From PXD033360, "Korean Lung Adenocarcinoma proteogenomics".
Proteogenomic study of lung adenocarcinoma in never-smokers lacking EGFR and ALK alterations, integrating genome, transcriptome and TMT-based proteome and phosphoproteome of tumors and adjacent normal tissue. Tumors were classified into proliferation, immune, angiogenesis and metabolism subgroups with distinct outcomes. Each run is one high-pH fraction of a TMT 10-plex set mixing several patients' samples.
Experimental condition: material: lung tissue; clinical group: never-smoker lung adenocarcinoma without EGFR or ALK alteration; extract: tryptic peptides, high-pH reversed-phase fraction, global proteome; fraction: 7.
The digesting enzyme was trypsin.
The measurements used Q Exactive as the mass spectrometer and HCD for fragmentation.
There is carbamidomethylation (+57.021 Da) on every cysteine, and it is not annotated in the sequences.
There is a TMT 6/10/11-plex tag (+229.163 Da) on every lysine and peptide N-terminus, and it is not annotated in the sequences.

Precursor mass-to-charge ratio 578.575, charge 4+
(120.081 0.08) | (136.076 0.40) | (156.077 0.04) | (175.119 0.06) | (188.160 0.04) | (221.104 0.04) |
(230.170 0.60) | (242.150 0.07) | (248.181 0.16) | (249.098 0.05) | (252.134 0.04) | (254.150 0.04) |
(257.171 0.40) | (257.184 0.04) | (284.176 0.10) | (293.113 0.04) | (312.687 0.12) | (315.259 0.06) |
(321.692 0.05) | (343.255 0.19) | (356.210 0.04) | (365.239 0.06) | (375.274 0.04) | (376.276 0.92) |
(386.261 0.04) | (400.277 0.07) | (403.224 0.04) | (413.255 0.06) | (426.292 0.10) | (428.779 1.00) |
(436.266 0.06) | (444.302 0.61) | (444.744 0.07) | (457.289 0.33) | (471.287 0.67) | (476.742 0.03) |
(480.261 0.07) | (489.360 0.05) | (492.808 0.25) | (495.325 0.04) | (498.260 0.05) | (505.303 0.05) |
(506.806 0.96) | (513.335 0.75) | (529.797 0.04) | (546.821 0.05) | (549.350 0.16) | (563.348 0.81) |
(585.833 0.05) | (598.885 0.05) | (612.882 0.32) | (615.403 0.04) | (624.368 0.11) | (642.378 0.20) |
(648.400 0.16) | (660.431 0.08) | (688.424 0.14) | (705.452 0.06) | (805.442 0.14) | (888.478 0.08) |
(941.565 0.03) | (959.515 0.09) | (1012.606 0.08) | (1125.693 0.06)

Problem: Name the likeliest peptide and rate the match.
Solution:
#1 LTPFM(ox)LGALVAM(ox)YEHK (confidence 0.90)

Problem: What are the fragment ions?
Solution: [(376.28, "y1"), (513.34, "y2"), (444.30, "b2"), (230.17, "cleaved tag"), (136.08, "imm. Y"), (257.17, "y2++"), (642.38, "y3"), (343.26, "b1"), (688.42, "b4"), (805.44, "y4"), (312.69, "y3-H2O++"), (624.37, "y3-H2O"), (426.29, "b2-H2O"), (959.52, "y6-CH4SO"), (660.43, "a4"), (888.48, "y5-CH4SO"), (1012.61, "b8-CH4SO"), (120.08, "imm. F"), (242.15, "int(LGA)"), (444.74, "y5-CH4SO++"), (1125.69, "b9-CH4SO"), (315.26, "a1"), (321.69, "y3++"), (403.22, "y4++"), (495.33, "y2-H2O"), (941.57, "b7-CH4SO"), (476.74, "y5++")]

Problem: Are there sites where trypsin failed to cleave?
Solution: No site was missed.

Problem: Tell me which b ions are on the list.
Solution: b1, b2 and b4.

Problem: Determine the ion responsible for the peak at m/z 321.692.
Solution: m/z 321.692 is y3++: the last 3 residues (EHK), charge 2+.